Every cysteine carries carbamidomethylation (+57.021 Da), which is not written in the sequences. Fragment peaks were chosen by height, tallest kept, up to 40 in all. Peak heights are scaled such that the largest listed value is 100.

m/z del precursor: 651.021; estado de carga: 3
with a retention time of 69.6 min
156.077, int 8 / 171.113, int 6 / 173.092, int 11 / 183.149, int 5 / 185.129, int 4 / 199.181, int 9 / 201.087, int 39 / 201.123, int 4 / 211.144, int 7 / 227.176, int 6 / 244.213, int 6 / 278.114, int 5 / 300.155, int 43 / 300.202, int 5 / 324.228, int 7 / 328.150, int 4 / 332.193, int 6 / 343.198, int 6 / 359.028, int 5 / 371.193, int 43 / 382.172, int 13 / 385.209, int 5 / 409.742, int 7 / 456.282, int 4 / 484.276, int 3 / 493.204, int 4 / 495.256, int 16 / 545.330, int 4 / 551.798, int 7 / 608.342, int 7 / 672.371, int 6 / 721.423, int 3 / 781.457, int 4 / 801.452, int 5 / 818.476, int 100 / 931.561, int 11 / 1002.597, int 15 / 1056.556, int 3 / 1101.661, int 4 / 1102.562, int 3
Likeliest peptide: ILVEKDPSLGYLLQPEH
Confidence: highly likely
Formula: C90H143N21O27; Monoisotopic mass: 1950.0462 Da; Intensity explained: 10%; Bond coverage: 4 of 16; Species: Entamoeba histolytica; Measured neutral mass: 1950.041 Da; Stretches of unproven order: V3-L13, P15-E16
Assignments: 382.172 is y3, 199.181 is a2, 156.077 is y1, 227.176 is b2, 493.204 is y4-NH3, 721.423 is b13(2+)
Further peaks fit a co-eluting peptide: AEVAIPLIYNAK, charge 2, m/z 651.38; its peaks: 201.087 is b2, 300.155 is b3, 332.193 is y3, 371.193 is b4, 484.276 is b5, 495.256 is y4, 608.342 is y5, 818.476 is y7, 931.561 is y8, 1002.597 is y9, 1101.661 is y10

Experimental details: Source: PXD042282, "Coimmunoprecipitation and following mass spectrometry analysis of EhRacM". Biological source: Entamoeba histolytica HM-1:IMSS. The sample: strain: HM-1:IMSS; material: trophozoites; genotype: HA-EhRacM overexpression; treatment: DSP crosslinking; medium: BIS medium; extract: anti-HA co-immunoprecipitation eluate. For digestion, trypsin was used. These spectra were measured on Orbitrap Fusion Lumos.